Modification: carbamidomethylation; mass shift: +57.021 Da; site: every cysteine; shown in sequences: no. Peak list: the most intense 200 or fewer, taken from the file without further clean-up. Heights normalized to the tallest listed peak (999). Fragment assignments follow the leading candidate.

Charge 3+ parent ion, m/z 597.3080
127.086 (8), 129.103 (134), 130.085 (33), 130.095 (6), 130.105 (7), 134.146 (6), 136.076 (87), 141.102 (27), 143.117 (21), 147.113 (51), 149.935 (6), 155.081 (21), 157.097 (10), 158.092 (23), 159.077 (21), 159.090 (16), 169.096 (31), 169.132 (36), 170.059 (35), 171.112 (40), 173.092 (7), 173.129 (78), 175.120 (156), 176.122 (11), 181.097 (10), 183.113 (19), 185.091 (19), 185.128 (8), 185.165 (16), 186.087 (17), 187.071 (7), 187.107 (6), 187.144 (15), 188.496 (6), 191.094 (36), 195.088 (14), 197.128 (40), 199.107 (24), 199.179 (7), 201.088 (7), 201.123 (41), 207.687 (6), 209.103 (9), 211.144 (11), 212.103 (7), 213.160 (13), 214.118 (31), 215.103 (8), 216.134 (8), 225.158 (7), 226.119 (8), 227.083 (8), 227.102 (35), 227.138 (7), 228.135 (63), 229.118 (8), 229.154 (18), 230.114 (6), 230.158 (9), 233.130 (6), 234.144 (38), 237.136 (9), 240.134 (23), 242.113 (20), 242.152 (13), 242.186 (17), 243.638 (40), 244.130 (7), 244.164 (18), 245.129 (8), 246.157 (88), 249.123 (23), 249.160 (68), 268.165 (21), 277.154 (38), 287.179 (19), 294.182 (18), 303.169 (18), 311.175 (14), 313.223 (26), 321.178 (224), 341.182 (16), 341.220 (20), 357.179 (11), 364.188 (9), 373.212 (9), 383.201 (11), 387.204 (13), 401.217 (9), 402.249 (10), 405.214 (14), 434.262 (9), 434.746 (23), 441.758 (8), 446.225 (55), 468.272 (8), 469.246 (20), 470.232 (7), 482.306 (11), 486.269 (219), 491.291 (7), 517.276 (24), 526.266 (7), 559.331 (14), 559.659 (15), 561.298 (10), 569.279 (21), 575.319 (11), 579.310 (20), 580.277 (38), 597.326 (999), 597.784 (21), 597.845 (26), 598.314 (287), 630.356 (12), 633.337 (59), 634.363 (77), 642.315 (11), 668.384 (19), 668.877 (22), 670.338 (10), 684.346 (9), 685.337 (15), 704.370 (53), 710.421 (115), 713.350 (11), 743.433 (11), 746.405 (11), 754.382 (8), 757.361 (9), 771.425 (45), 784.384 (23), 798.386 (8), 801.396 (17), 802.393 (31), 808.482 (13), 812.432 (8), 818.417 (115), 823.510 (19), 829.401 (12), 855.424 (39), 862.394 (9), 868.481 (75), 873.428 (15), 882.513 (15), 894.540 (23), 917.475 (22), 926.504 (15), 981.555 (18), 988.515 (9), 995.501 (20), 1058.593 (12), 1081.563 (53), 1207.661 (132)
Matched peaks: y1 175.120, y4 486.269, y4^2+ 243.638, y5 633.337, y6 704.370, y7 818.417, y8 917.475, y9 988.515, b2 159.077, b9 802.393, b10 873.428, y1-NH3 158.092, y4-NH3 469.246, y7-NH3 801.396, b3-H2O 242.113, b4-H2O 341.182, b5-H2O 470.232, b7-H2O 642.315, b8-H2O 713.350, b9-H2O 784.384, b10-H2O 855.424, int. AAA 214.118, int. ATA-H2O 226.119, int. AAV 242.152, int. ATA 244.130, y1 13C 176.122
Best match: TGTVEATAAAVNAFPVDR - probable, 90%
Modified residues: none | Molecular formula: C77H124N22O27 | Theoretical neutral mass: 1788.9006 Da | Precursor mass error: +0.9 ppm | Explained intensity: 19% | Cleavages seen: 8 of 17 | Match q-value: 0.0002 | Species: Streptomyces rimosus | Precursor neutral mass: 1788.902 Da | Order not shown by the fragments: T1-G2, T3-A9, P15-D17

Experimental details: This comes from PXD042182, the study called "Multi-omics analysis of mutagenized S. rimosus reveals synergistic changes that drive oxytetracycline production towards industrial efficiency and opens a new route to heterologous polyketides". Source species: Streptomyces rimosus subsp. rimosus. Conditions of this sample: material: cells. Protease: trypsin. What were the spectra measured on? Q Exactive HF. Peaks come from MaxQuant's processed lists, in which most multiply charged fragments are given as 1+.